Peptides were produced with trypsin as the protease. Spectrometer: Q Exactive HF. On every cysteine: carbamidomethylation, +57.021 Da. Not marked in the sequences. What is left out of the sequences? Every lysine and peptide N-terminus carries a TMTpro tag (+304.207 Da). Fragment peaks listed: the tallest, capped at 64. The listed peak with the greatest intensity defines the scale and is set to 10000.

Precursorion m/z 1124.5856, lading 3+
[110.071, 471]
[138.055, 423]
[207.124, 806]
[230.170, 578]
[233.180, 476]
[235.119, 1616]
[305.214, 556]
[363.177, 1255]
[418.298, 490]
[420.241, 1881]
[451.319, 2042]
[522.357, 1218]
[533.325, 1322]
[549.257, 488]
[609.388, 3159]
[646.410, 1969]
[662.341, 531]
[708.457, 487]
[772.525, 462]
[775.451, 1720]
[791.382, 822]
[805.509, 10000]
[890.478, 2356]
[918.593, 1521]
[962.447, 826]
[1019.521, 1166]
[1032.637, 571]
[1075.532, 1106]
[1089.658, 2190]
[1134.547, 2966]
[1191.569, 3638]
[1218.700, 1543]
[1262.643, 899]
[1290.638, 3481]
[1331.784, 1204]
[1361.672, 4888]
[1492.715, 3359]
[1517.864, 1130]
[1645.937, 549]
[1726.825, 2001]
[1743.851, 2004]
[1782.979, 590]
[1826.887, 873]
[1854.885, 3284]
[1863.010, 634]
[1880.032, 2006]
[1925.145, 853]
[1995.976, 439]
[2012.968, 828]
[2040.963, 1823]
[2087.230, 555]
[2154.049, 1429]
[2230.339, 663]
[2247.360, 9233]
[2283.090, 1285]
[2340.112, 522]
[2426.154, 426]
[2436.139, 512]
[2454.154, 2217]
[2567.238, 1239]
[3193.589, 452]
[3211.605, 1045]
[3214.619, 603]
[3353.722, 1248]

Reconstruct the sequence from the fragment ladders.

The 3+ precursor ion, m/z 1124.5856, has neutral mass 3370.735 Da.

Starting from water plus a proton (19.018), the y series reads from the C-terminus:
y1 451.319: +432.301 = K(+304.21)
y2 522.357: +71.038 = A
y3 609.388: +87.031 = S
y4 708.457: +99.069 = V
y5 805.509: +97.052 = P
y6 918.593: +113.084 = L/I
y7 1032.637: +114.044 = N
y8 1089.658: +57.021 = G
y9 1218.700: +129.042 = E
y10 1331.784: +113.084 = L/I
y11 1517.864: +186.080 = W
y13 1782.979: +265.115 = maybe H + Q; order not shown
y14 1880.032: +97.053 = P
The last y ion falls 1491.71 short of MH+, which corresponds to a stretch of undetermined residues

Start at 1.007 (a proton) and follow the b series from the N-terminus:
b1 420.241: +419.234 = D with the terminal +304.21
b2 533.325: +113.084 = L/I
b3 646.410: +113.085 = L/I
b4 775.451: +129.041 = E
b5 890.478: +115.027 = D
b6 1019.521: +129.043 = E
b7 1134.547: +115.026 = D
b8 1191.569: +57.022 = G
b9 1290.638: +99.069 = V
b10 1361.672: +71.034 = A
b11 1492.715: +131.043 = M
b13 1726.825: +234.110 = maybe A + Y, or F + S, or H + P; order not shown
b14 1854.885: +128.060 = Q
b15 2040.963: +186.078 = W
b16 2154.049: +113.086 = L/I
b17 2283.090: +129.041 = E
b18 2340.112: +57.022 = G
b19 2454.154: +114.042 = N
b20 2567.238: +113.084 = L/I

Joining the ladders at b 1726.825 and y 1782.979: 137.05 = H

The spectrum matches DIIEDEDGVAMPHQWLEGNLPVSAK, whose calculated mass is 3370.736 Da. The mass differences alone cannot distinguish L from I.

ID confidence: 0.99
Fragment assignments: 451.319 = y1, 522.357 = y2, 609.388 = y3, 708.457 = y4, 805.509 = y5, 918.593 = y6, 1032.637 = y7, 1089.658 = y8, 1218.700 = y9, 1331.784 = y10, 1517.864 = y11, 1782.979 = y13, 1880.032 = y14, 420.241 = b1, 533.325 = b2, 646.410 = b3, 775.451 = b4, 890.478 = b5, 1019.521 = b6, 1134.547 = b7, 1191.569 = b8, 1290.638 = b9, 1361.672 = b10, 1492.715 = b11, 1726.825 = b13, 1854.885 = b14, 2040.963 = b15, 2154.049 = b16, 2283.090 = b17, 2340.112 = b18, 2454.154 = b19, 2567.238 = b20, 1863.010 = y14-NH3, 2436.139 = b19-H2O, 1262.643 = a9, 1826.887 = a14, 2012.968 = a15, 2426.154 = a19, 207.124 = internal-PH-CO, 235.119 = internal-PH, 363.177 = internal-PHQ, 549.257 = internal-PHQW, 662.341 = internal-PHQWL, 791.382 = internal-PHQWLE, 110.071 = imm. H, 305.214 = cleaved tag